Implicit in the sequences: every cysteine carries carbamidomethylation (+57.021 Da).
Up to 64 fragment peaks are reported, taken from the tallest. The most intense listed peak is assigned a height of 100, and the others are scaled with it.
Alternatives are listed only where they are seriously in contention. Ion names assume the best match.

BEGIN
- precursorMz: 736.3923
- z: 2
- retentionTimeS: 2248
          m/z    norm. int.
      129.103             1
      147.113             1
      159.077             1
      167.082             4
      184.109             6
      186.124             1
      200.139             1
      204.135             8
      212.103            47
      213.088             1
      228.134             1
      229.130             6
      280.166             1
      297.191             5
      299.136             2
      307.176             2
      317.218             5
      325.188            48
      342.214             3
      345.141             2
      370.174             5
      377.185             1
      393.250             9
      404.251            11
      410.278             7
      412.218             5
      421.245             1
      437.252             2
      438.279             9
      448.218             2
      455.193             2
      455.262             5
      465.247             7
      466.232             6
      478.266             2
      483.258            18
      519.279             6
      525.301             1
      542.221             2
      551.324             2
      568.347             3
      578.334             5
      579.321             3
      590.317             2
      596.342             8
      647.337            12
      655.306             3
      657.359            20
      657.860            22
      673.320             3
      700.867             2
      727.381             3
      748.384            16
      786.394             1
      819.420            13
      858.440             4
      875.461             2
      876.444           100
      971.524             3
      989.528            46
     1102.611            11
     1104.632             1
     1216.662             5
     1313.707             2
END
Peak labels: 876.444 (y10), 325.188 (internal-PNL), 212.103 (internal-PN), 989.528 (y11), 657.860 (y14^2 13C), 657.359 (y14^2), 483.258 (b5), 748.384 (y8), 819.420 (y9), 647.337 (y7), 404.251 (y4), 1102.611 (y12), 596.342 (b6), 204.135 (y2), 465.247 (b5-H2O), 184.109 (internal-PN-CO), 466.232 (b5-NH3), 519.279 (y5), 1216.662 (y13), 455.262 (a5), 370.174 (b4), 412.218 (internal-SPNL), 578.334 (b6-H2O), 317.218 (y3), 858.440 (y10-H2O), 971.524 (y11-H2O), 727.381 (prec-H2O^2), 568.347 (a6), 345.141 (internal-TGAN(deam)), 299.136 (internal-SPN), 590.317 (y6), 1313.707 (y14), 700.867 (y15^2), 129.103 (y1-H2O), 186.124 (y2-H2O), 147.113 (y1), 159.077 (b2), 228.134 (a3)
ID: ASPNLIGATGAN(deam)SLGK (99%)
Molecular formula: C62H106N18O23
Error: +1.5 ppm
Precursor neutral mass: 1470.770 Da

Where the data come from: The analysed material came from Homo sapiens. enzyme=trypsin. The experiment used HCD for fragmentation.